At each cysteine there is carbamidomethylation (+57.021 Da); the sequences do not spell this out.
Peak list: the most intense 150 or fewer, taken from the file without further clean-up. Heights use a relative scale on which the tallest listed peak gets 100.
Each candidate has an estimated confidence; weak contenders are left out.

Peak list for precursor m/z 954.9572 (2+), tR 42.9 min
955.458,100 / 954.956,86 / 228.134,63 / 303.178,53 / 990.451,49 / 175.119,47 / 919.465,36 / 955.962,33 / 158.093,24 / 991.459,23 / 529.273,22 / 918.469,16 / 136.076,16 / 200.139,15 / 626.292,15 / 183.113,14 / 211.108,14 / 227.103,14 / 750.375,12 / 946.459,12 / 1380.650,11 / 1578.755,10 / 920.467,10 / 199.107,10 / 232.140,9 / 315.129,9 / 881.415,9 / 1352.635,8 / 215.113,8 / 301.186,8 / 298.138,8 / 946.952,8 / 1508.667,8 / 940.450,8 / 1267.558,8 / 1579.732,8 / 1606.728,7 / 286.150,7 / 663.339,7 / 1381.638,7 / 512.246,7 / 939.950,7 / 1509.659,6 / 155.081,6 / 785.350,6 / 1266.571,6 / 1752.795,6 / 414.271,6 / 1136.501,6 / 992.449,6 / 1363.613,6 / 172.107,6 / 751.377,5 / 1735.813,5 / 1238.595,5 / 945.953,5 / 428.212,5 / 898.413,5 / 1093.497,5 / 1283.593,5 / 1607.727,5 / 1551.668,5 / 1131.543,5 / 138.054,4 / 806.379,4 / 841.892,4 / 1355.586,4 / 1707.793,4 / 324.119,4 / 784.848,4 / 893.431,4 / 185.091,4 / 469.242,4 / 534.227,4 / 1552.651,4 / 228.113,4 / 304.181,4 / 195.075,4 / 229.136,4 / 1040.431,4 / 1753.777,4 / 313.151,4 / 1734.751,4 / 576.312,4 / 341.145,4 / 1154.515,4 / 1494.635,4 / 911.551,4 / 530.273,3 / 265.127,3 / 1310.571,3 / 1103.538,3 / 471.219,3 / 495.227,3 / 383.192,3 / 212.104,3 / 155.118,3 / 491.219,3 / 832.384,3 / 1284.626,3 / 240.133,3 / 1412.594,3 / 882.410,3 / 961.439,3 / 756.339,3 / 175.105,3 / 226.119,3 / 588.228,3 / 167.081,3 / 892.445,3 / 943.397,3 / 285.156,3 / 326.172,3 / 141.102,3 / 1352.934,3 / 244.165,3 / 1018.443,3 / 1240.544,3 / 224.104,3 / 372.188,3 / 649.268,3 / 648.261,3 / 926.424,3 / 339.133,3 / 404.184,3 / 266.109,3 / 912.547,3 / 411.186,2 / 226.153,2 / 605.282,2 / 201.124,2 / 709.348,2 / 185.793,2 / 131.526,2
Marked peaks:
| m/z | ion |
|---|---|
| 175.119 | y1 +R |
| 232.140 | y2 +G |
| 303.178 | y3 +A |
| 529.273 | y5 +PE |
| 806.379 | y7 +YN |
| 919.465 | y8 +I |
| 1240.544 | y11 +SPD(+21.98) |
| 756.339 | y14(2+) +PSS |
| 784.848 | y15(2+) +G |
| 898.413 | y17(2+) +NI |
| 228.134 | b2 +LN |
| 990.451 | b10 |
| 1103.538 | b11 +I |
| 1380.650 | b13 +YN |
| 1606.728 | b15 +PE |
| 158.093 | y1-NH3 |
| 215.113 | y2-NH3 |
| 286.150 | y3-NH3 |
| 512.246 | y5-NH3 |
| 626.292 | y6-NH3 |
| 1136.501 | y10-NH3 |
| 1310.571 | y12-NH3 |
| 1494.635 | y14-NH3 |
| 1551.668 | y15-NH3 |
| 832.384 | y16-H2O(2+) |
| 211.108 | b2-NH3 |
| 1363.613 | b13-NH3 |
| 200.139 | a2 |
| 945.953 | parent-H2O(2+) |
| 954.956 | parent(2+) |
| 155.081 | internal GP |
| 167.081 | internal PS-H2O |
| 185.091 | internal PS |
| 199.107 | internal PE-CO |
| 212.104 | internal NP |
| 227.103 | internal PE |
| 285.156 | internal NIG |
| 298.138 | internal PEA |
| 341.145 | internal NPE |
| 136.076 | imm(Y) |
| 229.136 | b2 M+1 |
| 304.181 | y3 M+1 |
| 530.273 | y5 M+1 |
| 785.350 | y15(2+) M+1 |
| 920.467 | y8 M+1 |
| 955.458 | parent(2+) M+1 |
| 955.962 | parent(2+) M+2 |
| 991.459 | b10 M+1 |
| 1607.727 | b15 M+1 |
Proposed sequence: LNIGPSSSPDIYNPEAGR with a sodium ion in place of a proton (+21.982 Da); the site is not settled
Match probability: 90%
Other possibilities: none

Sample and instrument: The proteins were cleaved with trypsin. MS/MS fragmentation: HCD.